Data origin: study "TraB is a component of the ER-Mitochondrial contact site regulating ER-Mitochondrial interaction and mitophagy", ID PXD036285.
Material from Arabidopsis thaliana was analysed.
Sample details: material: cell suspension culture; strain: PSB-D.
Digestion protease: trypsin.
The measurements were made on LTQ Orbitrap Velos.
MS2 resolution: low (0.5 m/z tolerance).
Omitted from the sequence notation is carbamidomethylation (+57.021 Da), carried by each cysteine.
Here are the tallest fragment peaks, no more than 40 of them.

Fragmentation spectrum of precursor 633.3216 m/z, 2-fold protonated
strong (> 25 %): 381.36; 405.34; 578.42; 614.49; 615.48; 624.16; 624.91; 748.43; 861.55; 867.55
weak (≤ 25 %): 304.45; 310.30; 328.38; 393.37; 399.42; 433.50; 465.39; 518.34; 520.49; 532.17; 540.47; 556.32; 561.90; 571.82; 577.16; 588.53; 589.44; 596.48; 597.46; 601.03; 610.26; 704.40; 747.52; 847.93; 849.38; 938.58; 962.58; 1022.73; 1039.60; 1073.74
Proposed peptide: [Acetyl]-AITAYDALTER
Estimated confidence: 0.99
PTMs: acetylation on the N-terminus | Calculated monoisotopic mass: 1264.6299 Da | Error: -1.0 ppm | Matched intensity: 63% | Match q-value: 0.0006 | Neutral mass: 1264.629 Da | Order not fixed by the main ion series: E10-R11
Identified fragments: 304.45 y2, 310.30 b3-H2O, 328.38 b3, 381.36 b4-H2O, 399.42 b4, 405.34 y3, 518.34 y4, 520.49 y9^2, 577.16 y10^2, 589.44 y5, 624.16 precursor-H2O^2, 704.40 y6, 748.43 b7, 849.38 y7-H2O, 861.55 b8, 867.55 y7, 938.58 y8, 962.58 b9, 1039.60 y9